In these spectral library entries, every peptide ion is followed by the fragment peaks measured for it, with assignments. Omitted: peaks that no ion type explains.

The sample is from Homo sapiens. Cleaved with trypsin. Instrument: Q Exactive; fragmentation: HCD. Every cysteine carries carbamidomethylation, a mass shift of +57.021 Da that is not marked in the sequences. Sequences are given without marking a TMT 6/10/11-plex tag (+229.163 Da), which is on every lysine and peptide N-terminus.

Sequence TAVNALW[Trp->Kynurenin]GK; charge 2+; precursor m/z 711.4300
230.170 <100> [cleaved tag]
285.156 <5> [internal AVN]
299.172 <5> [internal NAL]
303.224 <11> [a1]
331.219 <29> [b1]
356.193 <5> [internal AVNA]
374.261 <13> [a2]
376.276 <26> [y1]
384.245 <5> [b2-H2O]
402.256 <53> [b2]
433.298 <35> [y2]
473.330 <13> [a3]
501.325 <29> [b3]
587.375 <5> [a4]
605.363 <4> [y3-H2O]
606.348 <23> [y3-NH3]
615.369 <42> [b4]
623.374 <38> [y3]
658.412 <11> [a5]
686.406 <48> [b5]
702.427 <11> [prec-H2O++]
702.920 <14> [prec-NH3++]
736.459 <21> [y4]
771.496 <5> [a6]
799.491 <26> [b6]
807.497 <13> [y5]
904.516 <4> [y6-NH3]
921.540 <24> [y6]
989.568 <13> [b7]
1020.609 <8> [y7]
1091.645 <14> [y8]
Estimated probability: 90%

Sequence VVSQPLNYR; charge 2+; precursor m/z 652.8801
101.071 <4> [imm Q]
112.087 <4> [imm R-NH3]
136.076 <13> [imm Y]
157.108 <3> [y1-H2O]
158.092 <9> [y1-NH3]
175.119 <49> [y1]
183.149 <11> [internal PL-CO]
198.088 <6> [internal SQ-H2O]
211.144 <12> [internal PL]
216.098 <6> [internal SQ]
226.118 <4> [internal QP]
230.170 <100> [cleaved tag]
250.119 <10> [internal NY-CO]
278.114 <7> [internal NY]
297.156 <4> [internal VSQ-H2O]
301.244 <43> [a1]
315.167 <4> [internal VSQ]
321.156 <14> [y2-NH3]
325.187 <29> [internal PLN]
329.239 <59> [b1]
338.183 <11> [y2]
400.313 <9> [a2]
428.308 <36> [b2]
435.199 <15> [y3-NH3]
452.226 <6> [y3]
487.346 <3> [a3]
488.251 <9> [internal PLNY]
497.330 <9> [b3-H2O]
515.340 <26> [b3]
615.404 <16> [a4]
625.389 <19> [b4-H2O]
643.399 <95> [b4]
643.876 <6> [prec-H2O++]
644.367 <5> [prec-NH3++]
645.336 <29> [y5-NH3]
662.363 <33> [y5]
740.453 <4> [b5]
773.395 <5> [y6-NH3]
790.422 <8> [y6]
825.542 <5> [a6]
836.508 <3> [b6-NH3]
853.536 <14> [b6]
877.454 <40> [y7]
939.582 <3> [a7]
958.516 <3> [y8-H2O]
967.579 <16> [b7]
976.522 <75> [y8]
Estimated probability: 99%

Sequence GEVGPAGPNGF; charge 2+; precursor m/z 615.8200
120.081 <11> [imm F]
155.081 <12> [internal GP]
166.086 <8> [y1]
169.097 <1> [internal PA]
172.072 <3> [internal NG]
184.108 <5> [internal PN-CO]
212.103 <22> [internal PN]
223.108 <5> [y2]
226.119 <3> [internal GPA]
230.170 <9> [cleaved tag]
259.197 <1> [a1]
269.125 <18> [internal GPN]
283.140 <2> [internal GPAG]
287.192 <7> [b1]
319.140 <2> [y3-H2O]
320.124 <3> [y3-NH3]
326.146 <8> [internal GPNG]
337.151 <3> [y3]
388.240 <17> [a2]
416.193 <4> [y4-H2O]
416.235 <55> [b2]
417.177 <28> [y4-NH3]
434.204 <7> [y4]
474.199 <18> [y5-NH3]
487.309 <19> [a3]
491.225 <4> [y5]
494.236 <2> [internal PAGPNG]
497.293 <4> [b3-H2O]
515.304 <36> [b3]
544.331 <3> [a4]
554.315 <11> [b4-H2O]
572.325 <100> [b4]
641.384 <2> [a5]
669.379 <20> [b5]
712.421 <65> [a6]
722.406 <2> [b6-H2O]
740.416 <58> [b6]
769.443 <8> [a7]
779.427 <2> [b7-H2O]
797.438 <55> [b7]
1008.534 <2> [b9]
Estimated probability: 99%

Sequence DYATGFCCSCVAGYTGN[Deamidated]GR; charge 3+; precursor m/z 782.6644
120.081 <47> [imm F]
133.043 <41> [imm C(cam)]
136.076 <10> [imm Y]
158.093 <6> [y1-NH3]
175.119 <14> [y1]
215.114 <6> [y2-NH3]
220.076 <3> [internal CS-CO]
230.060 <5> [internal CS-H2O]
230.170 <8> [cleaved tag]
232.112 <7> [internal CV-CO]
232.141 <100> [y2]
248.070 <5> [internal CS]
260.107 <2> [internal CV]
321.069 <6> [internal CC]
329.157 <7> [y3-H2O]
330.142 <5> [y3-NH3]
345.198 <12> [b1]
347.168 <11> [y3]
387.163 <5> [y4-NH3]
390.090 <2> [internal CCS-H2O]
404.189 <14> [y4]
408.101 <6> [internal CCS]
480.267 <6> [a2]
488.211 <4> [y5-NH3]
505.237 <17> [y5]
508.262 <16> [b2]
551.303 <5> [a3]
579.299 <27> [b3]
652.353 <3> [a4]
662.337 <4> [b4-H2O]
668.301 <8> [y6]
680.347 <27> [b4]
719.359 <8> [b5-H2O]
725.322 <36> [y7]
737.369 <87> [b5]
778.350 <3> [y8-H2O]
796.360 <46> [y8]
856.442 <23> [a6]
866.425 <3> [b6-H2O]
884.437 <56> [b6]
895.428 <15> [y9]
1016.472 <14> [a7]
1044.467 <23> [b7]
1055.458 <8> [y10]
1142.489 <8> [y11]
1176.502 <5> [a8]
1204.496 <4> [b8]
1273.517 <3> [b9-H2O]
1302.520 <5> [y12]
Estimated probability: 99%